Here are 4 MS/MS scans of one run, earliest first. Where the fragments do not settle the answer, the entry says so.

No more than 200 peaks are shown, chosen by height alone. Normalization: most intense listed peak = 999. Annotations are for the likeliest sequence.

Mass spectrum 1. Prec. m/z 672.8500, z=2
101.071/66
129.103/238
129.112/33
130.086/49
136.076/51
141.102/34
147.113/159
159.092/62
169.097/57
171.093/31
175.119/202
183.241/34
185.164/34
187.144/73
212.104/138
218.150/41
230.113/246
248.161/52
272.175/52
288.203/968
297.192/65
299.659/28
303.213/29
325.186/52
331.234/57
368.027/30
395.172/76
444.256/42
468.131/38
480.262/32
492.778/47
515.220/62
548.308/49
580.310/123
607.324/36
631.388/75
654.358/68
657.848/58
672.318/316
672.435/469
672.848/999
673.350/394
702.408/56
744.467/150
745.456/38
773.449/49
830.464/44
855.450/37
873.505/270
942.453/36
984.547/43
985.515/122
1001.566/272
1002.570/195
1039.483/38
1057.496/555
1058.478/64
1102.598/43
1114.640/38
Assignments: 175.12 = y1+ | 288.20 = y2+ | 702.41 = y6+ | 830.46 = y7+ | 515.22 = b4+ | 942.45 = b8+ | 1057.50 = b9+ | 1039.48 = b9-H2O+ | 672.85 = prec++ | 101.07 = imm. Q | 129.11 = imm. R | 673.35 = prec++ isotope
Best hit: [Acetyl]-SRNDQVVTDLR
Conf.: 75%
Runners-up: anything else, 25%
Neutral mass: 1343.685 Da

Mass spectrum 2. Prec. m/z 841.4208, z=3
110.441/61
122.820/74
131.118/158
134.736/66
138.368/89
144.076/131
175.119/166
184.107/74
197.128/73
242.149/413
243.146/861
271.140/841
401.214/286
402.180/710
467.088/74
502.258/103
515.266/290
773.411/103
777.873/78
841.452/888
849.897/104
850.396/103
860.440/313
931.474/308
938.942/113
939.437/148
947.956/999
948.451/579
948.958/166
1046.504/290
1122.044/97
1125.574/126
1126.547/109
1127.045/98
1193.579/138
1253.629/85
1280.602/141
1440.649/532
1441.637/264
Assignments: 175.12 = y1+ | 773.41 = y6+ | 1125.57 = y9+ | 1253.63 = y11+ | 777.87 = y14++ | 849.90 = y16++ | 947.96 = y18++ | 1126.55 = y21++ | 271.14 = b2+ | 402.18 = b3+ | 515.27 = b4+ | 938.94 = y18-H2O++ | 939.44 = y18-NH3++ | 144.08 = a1+ | 243.15 = a2+ | 197.13 = int. PV | 850.40 = y16++ isotope | 948.45 = y18++ isotope | 948.96 = y18++ 2nd isotope | 1127.05 = y21++ isotope
Best hit: [Carbamidomethyl]-NVMLLPVGSADDGAHSQNEKLNR
Conf.: 35%
Runners-up: anything else, 65%
Neutral mass: 2521.241 Da

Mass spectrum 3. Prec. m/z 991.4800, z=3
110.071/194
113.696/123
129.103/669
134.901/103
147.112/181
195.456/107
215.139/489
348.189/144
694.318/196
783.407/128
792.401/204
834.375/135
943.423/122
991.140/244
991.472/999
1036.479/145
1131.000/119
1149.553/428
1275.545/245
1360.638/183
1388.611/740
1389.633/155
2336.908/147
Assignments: 147.11 = y1+ | 348.19 = y3+ | 694.32 = y7+ | 1036.48 = y10+ | 1149.55 = y11+ | 792.40 = y15++ | 1275.55 = b11+ | 1388.61 = b12+ | 129.10 = y1-H2O+ | 215.14 = a2+ | 1360.64 = a12+ | 991.14 = prec+++ | 110.07 = imm. H | 991.47 = prec+++ isotope
Best hit: EILDAMNRDC[Carbamidomethyl]GIPLSHLQVDGGMTSNK via the M+1 peak
Conf.: 90%
Runners-up: nothing close
Mods: carbamidomethylation on C10 | Neutral mass: 2971.418 Da (M+1 peak) | Residues whose order the peaks leave open: E1-G11, P13-H16, Q18-D20, G21-T24, S25-N26

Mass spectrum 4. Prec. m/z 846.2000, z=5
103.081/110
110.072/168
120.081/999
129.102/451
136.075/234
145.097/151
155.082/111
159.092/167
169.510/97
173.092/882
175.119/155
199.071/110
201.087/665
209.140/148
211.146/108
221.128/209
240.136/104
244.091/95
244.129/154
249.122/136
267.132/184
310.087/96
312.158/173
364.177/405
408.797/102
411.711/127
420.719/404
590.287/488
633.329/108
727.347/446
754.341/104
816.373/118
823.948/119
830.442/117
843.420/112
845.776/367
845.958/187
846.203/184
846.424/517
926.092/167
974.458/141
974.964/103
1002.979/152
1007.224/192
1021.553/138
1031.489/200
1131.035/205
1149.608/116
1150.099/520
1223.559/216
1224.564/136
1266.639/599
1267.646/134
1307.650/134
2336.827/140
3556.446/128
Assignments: 175.12 = y1+ | 590.29 = y5+ | 727.35 = y6+ | 364.18 = y6++ | 420.72 = y7++ | 1002.98 = y17++ | 1031.49 = y18++ | 1131.04 = y20++ | 754.34 = y20+++ | 816.37 = y21+++ | 926.09 = y24+++ | 201.09 = b2+ | 1223.56 = b11+ | 411.71 = y7-H2O++ | 974.46 = b17-H2O++ | 173.09 = a2+ | 221.13 = int. TF-CO | 244.09 = int. DQ | 244.13 = int. DK | 249.12 = int. TF | 110.07 = imm. H | 120.08 = imm. F | 159.09 = imm. W | 974.96 = b17-H2O++ isotope | 1224.56 = b11+ isotope
Best hit: AEMDQILHGLDKVAEEWAQGTFKLNSN[Deamidated]DEDIHTANER via the M+1 peak
Conf.: 45%
Runners-up: AEMDQILHGLDKVAEEWAQGTFKLN[Deamidated]SNDEDIHTANER via the M+1 peak, 40%; anything else, 15%
Neutral mass: 4225.964 Da (M+1 peak)

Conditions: Source species: Homo sapiens. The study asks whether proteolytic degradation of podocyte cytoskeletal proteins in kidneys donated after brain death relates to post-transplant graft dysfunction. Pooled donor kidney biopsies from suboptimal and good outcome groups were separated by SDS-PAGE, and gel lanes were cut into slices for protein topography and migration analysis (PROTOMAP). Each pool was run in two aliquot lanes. Experimental condition: run type: fraction series; material: kidney cortex biopsy, pooled; fraction: gel slice 13. Proteolysis: trypsin. Instrument for these spectra: Q Exactive HF.